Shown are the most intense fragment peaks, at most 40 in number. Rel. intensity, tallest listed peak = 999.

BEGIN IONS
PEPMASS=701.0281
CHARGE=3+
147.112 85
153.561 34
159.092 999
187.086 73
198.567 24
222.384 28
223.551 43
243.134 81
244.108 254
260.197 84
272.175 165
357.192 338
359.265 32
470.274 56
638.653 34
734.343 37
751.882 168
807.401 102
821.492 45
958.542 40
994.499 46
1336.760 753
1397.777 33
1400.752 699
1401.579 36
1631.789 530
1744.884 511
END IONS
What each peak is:
y1 +K 147.112
y2 +I 260.197
y3 +V 359.265
y7 821.492
y8 +H 958.542
y13^2 751.882
y14 +E 1631.789
y15 +I 1744.884
y17^2 +GW 994.499
b3 +LGW 357.192
b4 +I 470.274
y14-H2O^2 807.401
internal IE 243.134
internal GW 244.108
immonium W 159.092
Rank 1: LGWIEADDKDHYGNKVIK - 99%
PTMs: none | Explained intensity: 63% | Protein: DNA-directed RNA polymerase subunit beta (rpoB, A0A060HG39) | Organism: Nitrososphaera viennensis | Observed mass: 2100.062 Da | Order not shown by the fragments: G2-W3, A6-D10, Y12-K15

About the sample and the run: Species of origin: Nitrososphaera viennensis EN76. Recorded for this sample: strain: EN76; material: cells; treatment: copper limitation (TETA chelator); time: 13 days; extract: TRIzol protein extract. Protease: trypsin. The mass spectrometer was Q Exactive Plus. Processing: isotope clusters collapsed and converted to charge 1; other peaks left as measured.